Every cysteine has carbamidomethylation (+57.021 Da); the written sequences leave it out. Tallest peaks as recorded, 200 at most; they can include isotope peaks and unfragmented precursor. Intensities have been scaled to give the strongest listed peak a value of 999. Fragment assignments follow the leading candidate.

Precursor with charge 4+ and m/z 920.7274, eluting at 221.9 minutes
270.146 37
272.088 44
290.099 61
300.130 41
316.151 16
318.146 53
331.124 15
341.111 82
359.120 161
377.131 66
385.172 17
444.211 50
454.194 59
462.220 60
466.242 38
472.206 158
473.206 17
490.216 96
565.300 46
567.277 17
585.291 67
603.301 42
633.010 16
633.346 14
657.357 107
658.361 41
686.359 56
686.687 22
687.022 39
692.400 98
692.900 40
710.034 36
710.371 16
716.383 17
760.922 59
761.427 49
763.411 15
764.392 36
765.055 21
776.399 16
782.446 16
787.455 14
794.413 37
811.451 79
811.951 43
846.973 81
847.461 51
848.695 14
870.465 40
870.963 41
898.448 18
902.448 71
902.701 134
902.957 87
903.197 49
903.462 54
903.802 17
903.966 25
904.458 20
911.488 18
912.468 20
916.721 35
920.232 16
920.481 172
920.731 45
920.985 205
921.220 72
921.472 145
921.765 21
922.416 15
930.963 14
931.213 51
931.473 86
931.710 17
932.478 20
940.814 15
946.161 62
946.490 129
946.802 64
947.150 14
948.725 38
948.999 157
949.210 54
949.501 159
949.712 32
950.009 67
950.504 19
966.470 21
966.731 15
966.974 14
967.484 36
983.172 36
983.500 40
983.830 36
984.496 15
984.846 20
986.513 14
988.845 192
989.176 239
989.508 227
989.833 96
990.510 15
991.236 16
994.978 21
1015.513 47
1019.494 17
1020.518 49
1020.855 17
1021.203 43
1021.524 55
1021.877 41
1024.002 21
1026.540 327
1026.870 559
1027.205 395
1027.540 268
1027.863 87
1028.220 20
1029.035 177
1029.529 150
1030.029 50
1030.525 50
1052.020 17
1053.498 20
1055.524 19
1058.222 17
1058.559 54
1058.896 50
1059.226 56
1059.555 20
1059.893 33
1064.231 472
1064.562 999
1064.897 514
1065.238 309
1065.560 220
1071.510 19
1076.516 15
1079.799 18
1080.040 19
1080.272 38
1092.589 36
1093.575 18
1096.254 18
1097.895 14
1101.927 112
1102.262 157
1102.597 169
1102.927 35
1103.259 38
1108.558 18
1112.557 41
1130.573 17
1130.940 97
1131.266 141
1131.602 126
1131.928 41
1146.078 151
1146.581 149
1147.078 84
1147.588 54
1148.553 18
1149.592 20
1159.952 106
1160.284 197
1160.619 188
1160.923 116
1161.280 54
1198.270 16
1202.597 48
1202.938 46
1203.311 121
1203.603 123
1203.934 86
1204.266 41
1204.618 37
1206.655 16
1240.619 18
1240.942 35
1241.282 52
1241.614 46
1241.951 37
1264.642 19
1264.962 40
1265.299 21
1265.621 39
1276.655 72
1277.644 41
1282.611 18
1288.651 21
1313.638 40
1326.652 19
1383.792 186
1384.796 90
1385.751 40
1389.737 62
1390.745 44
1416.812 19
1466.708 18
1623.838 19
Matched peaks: 1383.792 y12; 692.400 y12++; 760.922 y13++ +H; 811.451 y14++ +T; 846.973 y15++ +A; 633.010 y17+++ +GF; 1029.035 y18++ +C; 686.359 y18+++; 710.034 y19+++ +A; 1146.078 y20++ +Y; 764.392 y20+++; 946.161 y24+++; 988.845 y25+++ +Q; 1026.540 y26+++ +L; 1064.231 y27+++ +I; 1101.927 y28+++ +I; 1130.940 y29+++ +S; 1159.952 y30+++ +S; 290.099 b3 +SDS; 377.131 b4 +S; 490.216 b5 +I; 603.301 b6 +I; 716.383 b7 +L; 565.300 b10++ +QER; 1276.655 b11 +F; 1389.737 b12 +L; 1623.838 b14 +YA; 1149.592 b30+++; 911.488 y16-H2O++; 1020.518 y18-NH3++; 272.088 b3-H2O; 359.120 b4-H2O; 472.206 b5-H2O; 585.291 b6-H2O; 1112.557 b10-NH3; 1071.510 b19-H2O++; 462.220 a5; 920.731 precursor++++; 473.206 b5-H2O M+1; 633.346 y17+++ M+1; 692.900 y12++ M+1; 710.371 y19+++ M+1; 761.427 y13++ M+1; 811.951 y14++ M+1; 946.490 y24+++ M+1; 989.176 y25+++ M+1; 989.508 y25+++ M+2; 989.833 y25+++ M+3; 1026.870 y26+++ M+1; 1027.205 y26+++ M+2; 1027.540 y26+++ M+3; 1029.529 y18++ M+1; 1030.029 y18++ M+2; 1030.525 y18++ M+3; 1064.562 y27+++ M+1; 1064.897 y27+++ M+2; 1065.238 y27+++ M+3; 1102.262 y28+++ M+1; 1102.597 y28+++ M+2; 1102.927 y28+++ M+3; 1131.266 y29+++ M+1; 1131.602 y29+++ M+2; 1131.928 y29+++ M+3; 1146.581 y20++ M+1; 1147.078 y20++ M+2; 1147.588 y20++ M+3; 1160.284 y30+++ M+1; 1160.619 y30+++ M+2; 1384.796 y12 M+1; 1390.745 b12 M+1
Candidate: SDSSIILQERFLYACGFATHPDEELLRALLSK (firm, 99%)
Mods: only the fixed ones
Formula: C164H259N43O51S
Error: +2.4 ppm
Explained intensity: 62%
Cleavages seen: 18 of 31
Source protein: Microsomal triglyceride transfer protein large subunit (Mttp, O08601)
Location: 383-414
Order taken from the database: S1-D2, E9-R10, G16-F17, P21-L30, S31-K32

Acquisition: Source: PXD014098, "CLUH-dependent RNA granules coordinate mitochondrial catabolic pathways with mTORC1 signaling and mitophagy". Species sampled: Mus musculus. The study asks how the mRNA-binding protein CLUH organises mitochondrial metabolism in liver cells in response to nutrients. Label-free proteomics compared primary hepatocytes from liver-specific Cluh knockout mice and wild-type littermates, under basal glucose-rich medium and after 2 h of HBSS starvation. Sample details: material: primary hepatocytes; genotype: liver-specific Cluh knockout. Proteolytic enzyme: trypsin. Acquisition: HCD on Q Exactive.